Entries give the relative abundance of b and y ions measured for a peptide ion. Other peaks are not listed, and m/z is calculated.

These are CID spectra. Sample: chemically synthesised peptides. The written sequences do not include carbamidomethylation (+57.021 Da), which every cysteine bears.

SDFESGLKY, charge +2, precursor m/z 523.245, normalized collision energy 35
182.081 577 y1
203.066 190 b2
284.160 1 y5 2+
310.176 587 y2
350.135 98 b3
422.216 215 y7 2+
423.260 87 y3
432.709 202 b8 2+
479.177 202 b4
480.282 197 y4
566.209 88 b5
567.314 402 y5
623.231 41 b6
696.356 209 y6
736.315 935 b7
843.425 544 y7
864.410 999 b8
958.452 13 y8

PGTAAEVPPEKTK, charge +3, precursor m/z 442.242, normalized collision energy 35
147.113 7 y1
155.081 7 b2
188.631 8 y3 2+
248.160 4 y2
253.153 1 y4 2+
256.129 11 b3
301.679 11 y5 2+
327.166 17 b4
350.205 999 y6 2+
376.255 10 y3
398.203 45 b5
399.740 255 y7 2+
464.261 7 y8 2+
499.779 14 y9 2+
505.298 7 y4
527.246 445 b6
535.298 17 y10 2+
539.282 5 b11 2+
585.822 70 y11 2+
589.806 20 b12 2+
602.351 239 y5
614.333 107 y12 2+
626.314 328 b7
699.404 405 y6
723.367 2 b8
798.472 9 y7
949.463 8 b10

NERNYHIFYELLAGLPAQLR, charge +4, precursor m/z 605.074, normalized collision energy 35
175.119 2 y1
200.601 3 b3 2+
244.093 7 b2
244.153 7 y4 2+
272.125 4 b6 3+
288.203 12 y2
292.679 223 y5 2+
339.154 2 b5 2+
349.221 11 y6 2+
377.732 12 y7 2+
400.194 2 b3
407.683 7 b6 2+
413.196 22 b9 3+
413.251 22 y8 2+
416.262 29 y3
456.211 5 b10 3+
464.225 10 b7 2+
469.793 15 y9 2+
487.299 47 y4
493.905 12 b11 3+
514.237 7 b4
526.335 11 y10 2+
531.600 72 b12 3+
537.759 31 b8 2+
555.279 205 b13 3+
574.286 228 b14 3+
584.352 748 y5
590.856 62 y11 2+
611.981 30 b15 3+
619.291 4 b9 2+
635.352 7 y16 3+
644.332 11 b16 3+
672.388 6 y12 2+
673.367 6 y17 3+
677.300 4 b5
683.812 28 b10 2+
697.436 19 y6
725.401 11 y18 3+
740.354 105 b11 2+
748.392 11 b19 3+
754.457 69 y7
768.415 18 y19 3+
796.896 178 b12 2+
802.464 13 y14 2+
814.359 10 b6
825.494 25 y8
832.415 79 b13 2+
860.926 999 b14 2+
870.993 2 y15 2+
927.443 3 b7
938.578 2 y9
952.525 2 y16 2+
1001.513 1 b17 2+
1009.547 6 y17 2+
1074.512 1 b8
1087.597 1 y18 2+
1180.705 1 y11
1366.617 1 b10

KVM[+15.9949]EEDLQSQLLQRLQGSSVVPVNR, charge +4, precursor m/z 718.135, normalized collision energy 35
228.171 1 b2
243.145 47 y4 2+
252.628 1 b4 2+
289.162 11 y2
292.679 33 y5 2+
317.149 1 b5 2+
342.214 12 y6 2+
375.206 7 b3
385.730 7 y7 2+
388.230 14 y3
429.246 11 y8 2+
431.205 18 b7 2+
457.756 20 y9 2+
485.283 999 y4
495.234 24 b8 2+
504.249 19 b4
518.302 6 y14 3+
521.786 31 y10 2+
538.750 20 b9 2+
555.997 8 y15 3+
572.298 493 b14 3+
578.328 26 y11 2+
584.352 650 y5
598.683 11 y16 3+
602.779 41 b10 2+
609.993 43 b15 3+
627.694 18 y17 3+
633.291 12 b5
652.679 89 b16 3+
656.378 50 y12 2+
659.321 141 b11 2+
670.380 13 y18 3+
671.686 565 b17 3+
683.420 241 y6
700.697 253 b18 3+
715.863 2 b12 2+
720.408 1 y13 2+
729.707 49 b19 3+
746.417 6 y20 3+
748.318 48 b6
762.730 89 b20 3+
770.452 94 y7
776.950 126 y14 2+
779.893 49 b13 2+
832.445 4 y22 3+
833.492 55 y15 2+
857.484 157 y8
857.943 157 b14 2+
861.127 40 b23 3+
861.402 40 b7
881.457 10 y23 3+
897.521 28 y16 2+
914.480 515 y24 3+
914.485 515 b15 2+
914.505 515 y9
941.037 31 y17 2+
978.515 387 b16 2+
989.461 50 b8
1007.025 119 b17 2+
1042.564 37 y10
1050.541 70 b18 2+
1061.608 3 y19 2+
1076.493 20 b9
1094.057 122 b19 2+
1143.592 208 b20 2+
1155.648 3 y11
1183.643 1 y21 2+
1193.126 75 b21 2+
1204.551 12 b10
1241.652 1 b22 2+
1311.749 1 y12
1317.635 6 b11
1321.682 1 y23 2+
1430.720 3 b12
1439.808 1 y13

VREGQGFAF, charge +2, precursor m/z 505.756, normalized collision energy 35
166.086 464 y1
237.123 502 y2
256.177 119 b2
314.164 6 b6 2+
384.192 40 y3
385.219 37 b3
387.698 74 b7 2+
423.217 752 b8 2+
441.213 88 y4
442.241 52 b4
456.222 22 y8 2+
569.272 21 y5
570.299 211 b5
626.293 18 y6
627.321 96 b6
755.336 140 y7
774.389 921 b7
845.426 999 b8
911.437 10 y8

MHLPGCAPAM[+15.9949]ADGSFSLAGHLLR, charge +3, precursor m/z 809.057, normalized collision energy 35
240.125 1 b4 2+
269.107 364 b2
288.203 15 y2
298.187 3 y5 2+
333.706 6 y6 2+
382.191 782 b3
384.170 24 b7 2+
390.248 6 y7 2+
401.287 29 y3
432.696 2 b8 2+
433.764 19 y8 2+
468.215 6 b9 2+
479.243 3 b4
507.298 20 y9 2+
536.265 8 b5
538.346 47 y4
541.733 13 b10 2+
550.814 10 y10 2+
579.325 92 y11 2+
595.367 187 y5
634.765 21 b12 2+
636.838 17 y12 2+
663.275 19 b13 2+
666.405 189 y6
672.357 19 y13 2+
696.296 45 b6
706.791 42 b14 2+
745.875 23 y14 2+
767.333 111 b7
779.489 94 y7
780.326 58 b15 2+
781.393 49 y15 2+
823.842 30 b16 2+
829.920 180 y16 2+
864.385 8 b8
865.438 107 y17 2+
866.521 160 y8
880.384 45 b17 2+
945.453 69 y18 2+
973.964 136 y19 2+
1012.942 18 b20 2+
1013.589 327 y9
1079.033 999 y21 2+
1082.458 15 b10
1100.621 22 y10
1153.495 11 b11
1157.643 126 y11
1268.522 33 b12
1272.670 29 y12
1325.544 8 b13
1343.707 22 y13
1412.576 9 b14
1490.742 3 y14
1559.644 1 b15
1561.779 4 y15
1658.832 24 y16
1729.869 1 y17
1759.760 3 b17
1830.797 2 b18
1946.921 1 y19

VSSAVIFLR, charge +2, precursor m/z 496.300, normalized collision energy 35
175.119 59 y1
187.108 163 b2
274.140 15 b3
288.203 139 y2
324.216 40 y5 2+
345.177 158 b4
359.734 3 y6 2+
403.250 86 y7 2+
435.271 546 y3
444.245 428 b5
446.766 24 y8 2+
548.355 999 y4
557.329 232 b6
647.424 445 y5
704.398 71 b7
718.461 143 y6
805.493 660 y7
817.482 46 b8
892.525 117 y8

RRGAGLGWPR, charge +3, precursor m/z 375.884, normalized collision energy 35
136.589 49 y2 2+
157.108 111 b2 2+
175.119 793 y1
185.619 55 b3 2+
221.138 75 b4 2+
229.629 27 y3 2+
249.648 133 b5 2+
258.140 48 y4 2+
272.172 763 y2
306.190 91 b6 2+
313.210 49 b2
314.682 56 y5 2+
334.701 244 b7 2+
343.193 95 y6 2+
370.231 999 b3
407.222 24 y8 2+
427.741 746 b8 2+
441.268 75 b4
458.251 236 y3
476.267 254 b9 2+
485.272 312 y9 2+
498.290 50 b5
515.273 920 y4
611.374 11 b6
628.357 59 y5
668.395 64 b7
685.378 50 y6
756.415 24 y7
813.437 71 y8
854.474 8 b8
951.527 1 b9

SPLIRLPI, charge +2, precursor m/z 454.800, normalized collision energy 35
132.102 4 y1
185.092 204 b2
229.155 758 y2
284.184 8 b5 2+
298.176 432 b3
306.216 8 y5 2+
340.726 61 b6 2+
342.239 285 y3
362.758 651 y6 2+
389.253 331 b7 2+
411.260 897 b4
411.284 897 y7 2+
498.340 793 y4
567.361 180 b5
611.424 936 y5
680.445 999 b6
724.508 740 y6
777.498 21 b7
821.561 16 y7

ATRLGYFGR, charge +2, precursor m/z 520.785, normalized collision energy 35
173.092 89 b2
175.119 190 y1
232.140 68 y2
250.153 13 b5 2+
300.150 7 y5 2+
329.193 266 b3
331.685 7 b6 2+
379.209 183 y3
405.219 41 b7 2+
433.730 14 b8 2+
434.743 195 y7 2+
442.277 84 b4
485.267 90 y8 2+
499.299 423 b5
542.272 179 y4
599.294 997 y5
662.362 325 b6
712.378 999 y6
809.430 329 b7
866.452 386 b8
868.479 8 y7

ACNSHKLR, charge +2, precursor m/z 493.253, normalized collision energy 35
175.119 382 y1
232.075 320 b2
277.182 203 y4 2+
288.203 548 y2
320.698 39 y5 2+
346.118 108 b3
377.720 402 y6 2+
406.198 111 b7 2+
416.298 552 y3
433.150 128 b4
457.735 857 y7 2+
553.357 476 y4
570.209 299 b5
640.389 450 y5
698.304 337 b6
754.432 999 y6
811.388 295 b7
914.463 8 y7

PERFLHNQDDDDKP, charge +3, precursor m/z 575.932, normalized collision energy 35
180.100 1 y3 2+
227.103 14 b2
244.166 50 y2
359.193 87 y3
383.204 9 b3
390.711 59 b6 2+
416.670 6 y7 2+
447.733 54 b7 2+
473.691 21 y8 2+
474.219 32 y4
511.762 65 b8 2+
530.272 27 b4
542.221 22 y9 2+
569.275 38 b9 2+
589.246 22 y5
626.789 125 b10 2+
643.356 46 b5
672.297 2 y11 2+
684.302 576 b11 2+
704.273 27 y6
741.816 381 b12 2+
750.347 19 y12 2+
780.415 63 b6
805.863 999 b13 2+
814.869 34 y13 2+
832.332 13 y7
894.458 14 b7
946.375 17 y8
1022.517 9 b8
1137.544 10 b9
1252.571 5 b10
1367.597 1 b11